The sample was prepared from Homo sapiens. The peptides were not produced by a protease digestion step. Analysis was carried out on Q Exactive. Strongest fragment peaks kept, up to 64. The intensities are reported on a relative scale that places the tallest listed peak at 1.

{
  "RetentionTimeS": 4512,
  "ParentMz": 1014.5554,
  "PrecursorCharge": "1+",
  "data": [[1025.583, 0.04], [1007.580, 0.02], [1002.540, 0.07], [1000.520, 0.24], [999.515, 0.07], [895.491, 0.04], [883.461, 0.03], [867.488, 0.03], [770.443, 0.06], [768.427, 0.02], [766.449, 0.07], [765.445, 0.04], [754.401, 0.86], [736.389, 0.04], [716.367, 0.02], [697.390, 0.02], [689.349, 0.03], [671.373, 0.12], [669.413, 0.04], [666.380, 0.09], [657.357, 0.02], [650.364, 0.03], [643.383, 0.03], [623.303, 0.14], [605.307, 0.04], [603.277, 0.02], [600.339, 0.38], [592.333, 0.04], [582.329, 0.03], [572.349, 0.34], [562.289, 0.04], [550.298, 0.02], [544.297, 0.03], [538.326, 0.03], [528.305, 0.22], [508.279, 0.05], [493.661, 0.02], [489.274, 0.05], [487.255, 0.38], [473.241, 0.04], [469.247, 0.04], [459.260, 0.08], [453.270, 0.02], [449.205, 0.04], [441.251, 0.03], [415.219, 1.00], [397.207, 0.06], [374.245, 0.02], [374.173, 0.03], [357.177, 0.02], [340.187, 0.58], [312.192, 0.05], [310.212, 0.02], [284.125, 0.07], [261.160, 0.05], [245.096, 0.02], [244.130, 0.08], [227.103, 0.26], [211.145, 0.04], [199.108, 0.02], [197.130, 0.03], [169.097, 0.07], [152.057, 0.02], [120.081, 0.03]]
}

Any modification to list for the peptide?
No, none.

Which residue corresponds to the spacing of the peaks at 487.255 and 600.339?
A gap of 113.084 fits leucine or isoleucine (L/I), residue mass 113.084.

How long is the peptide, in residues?
Length: 9 residues.

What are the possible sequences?
1. FLPELPADL - 0.99

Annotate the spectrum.
415.219 [y4+], 528.305 [y5+ +L], 657.357 [y6+ +E], 754.401 [y7+ +P], 867.488 [y8+ +L], 261.160 [b2+ +FL], 487.255 [b4+ +PE], 600.339 [b5+ +L], 697.390 [b6+ +P], 768.427 [b7+ +A], 883.461 [b8+ +D], 397.207 [y4-H2O+], 736.389 [y7-H2O+], 469.247 [b4-H2O+], 582.329 [b5-H2O+], 459.260 [a4+], 572.349 [a5+], 169.097 [internal PA], 199.108 [internal PE-CO], 211.145 [internal LP], 227.103 [internal PE], 284.125 [internal PAD], 340.187 [internal LPE], 453.270 [internal LPEL], 508.279 [internal PELPA], 623.303 [internal PELPAD], 120.081 [F immonium]

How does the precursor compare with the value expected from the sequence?
The expected m/z is 1014.5506, making the error +4.7 ppm.

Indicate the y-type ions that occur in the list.
y4, y5, y6, y7 and y8.